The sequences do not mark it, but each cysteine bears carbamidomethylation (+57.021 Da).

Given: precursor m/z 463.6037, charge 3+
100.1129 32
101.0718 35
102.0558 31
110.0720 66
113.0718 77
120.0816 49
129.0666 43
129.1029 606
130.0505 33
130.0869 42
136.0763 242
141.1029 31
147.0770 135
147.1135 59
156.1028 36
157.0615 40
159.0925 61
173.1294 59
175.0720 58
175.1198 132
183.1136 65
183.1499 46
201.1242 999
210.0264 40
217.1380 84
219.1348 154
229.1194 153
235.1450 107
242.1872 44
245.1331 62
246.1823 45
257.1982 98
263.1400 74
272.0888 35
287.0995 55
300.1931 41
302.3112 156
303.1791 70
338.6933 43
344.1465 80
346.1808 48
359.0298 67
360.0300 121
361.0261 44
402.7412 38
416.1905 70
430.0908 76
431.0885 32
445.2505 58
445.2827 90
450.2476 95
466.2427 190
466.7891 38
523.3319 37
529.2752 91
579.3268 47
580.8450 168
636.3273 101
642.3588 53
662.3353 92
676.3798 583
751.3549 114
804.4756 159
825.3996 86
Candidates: {"DLDLKKPIYQR": "secure, 99%"}
Modifications: none; Formula: C63H105N17O18; Monoisotopic mass: 1387.7823 Da; Intensity explained: 46%; Cleavages seen: 9 of 10; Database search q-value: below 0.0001; Taxon: Bos taurus; Order taken from the database: D1-L2
Ion assignments:
101.07,immonium Q
136.08,immonium Y
175.12,y(1)
201.12,a(2)
229.12,b(2)
242.19,internal LK
257.20,internal KK
303.18,y(2)
338.69,y(5)++
344.15,b(3)
402.74,y(6)++
466.24,y(3)
466.79,y(7)++
523.33,y(8)++
579.33,y(4)
580.85,y(9)++
676.38,y(5)
804.48,y(6)

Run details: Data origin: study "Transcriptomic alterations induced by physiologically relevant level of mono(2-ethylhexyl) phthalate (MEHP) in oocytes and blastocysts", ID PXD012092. The biological material was derived from Bos taurus. The sample was digested using trypsin. Data acquired on Q Exactive.